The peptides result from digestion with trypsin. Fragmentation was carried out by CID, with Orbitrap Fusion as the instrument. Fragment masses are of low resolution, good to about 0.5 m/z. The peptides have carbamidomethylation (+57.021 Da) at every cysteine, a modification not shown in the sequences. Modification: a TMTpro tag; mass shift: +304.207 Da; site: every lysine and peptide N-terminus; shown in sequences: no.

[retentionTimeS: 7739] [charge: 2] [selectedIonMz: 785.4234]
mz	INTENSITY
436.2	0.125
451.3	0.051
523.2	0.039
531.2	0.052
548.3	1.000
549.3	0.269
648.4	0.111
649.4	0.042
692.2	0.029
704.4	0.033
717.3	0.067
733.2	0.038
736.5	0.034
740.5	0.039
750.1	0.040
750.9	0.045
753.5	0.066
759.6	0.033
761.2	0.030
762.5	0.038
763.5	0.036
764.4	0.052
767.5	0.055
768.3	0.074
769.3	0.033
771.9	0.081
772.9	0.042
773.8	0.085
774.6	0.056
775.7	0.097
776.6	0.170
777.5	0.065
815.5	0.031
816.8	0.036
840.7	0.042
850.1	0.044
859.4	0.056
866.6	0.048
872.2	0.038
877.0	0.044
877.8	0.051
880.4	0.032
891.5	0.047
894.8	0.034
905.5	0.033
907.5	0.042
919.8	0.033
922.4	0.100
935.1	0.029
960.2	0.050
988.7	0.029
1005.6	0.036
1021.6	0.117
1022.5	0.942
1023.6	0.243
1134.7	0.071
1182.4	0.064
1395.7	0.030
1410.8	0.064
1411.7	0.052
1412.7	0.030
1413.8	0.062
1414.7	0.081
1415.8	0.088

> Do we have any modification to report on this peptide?
Modifications to report: none.

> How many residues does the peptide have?
10 residues.

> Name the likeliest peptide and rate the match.
MLVMQDPIYR, 0.99

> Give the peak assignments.
mz,ion
451.3,y3
548.3,y4
922.4,y7
1021.6,y8
1134.7,y9
436.2,b1
648.4,b3
907.5,b5
1022.5,b6
1395.7,b9
905.5,y7-NH3
1005.6,b6-NH3
776.6,precursor-H2O++
649.4,b3 isotope
1023.6,b6 isotope

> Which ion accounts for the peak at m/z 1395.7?
The annotation at m/z 1395.7 is b9, which stands for the first 9 residues (MLVMQDPIY), charge 1+.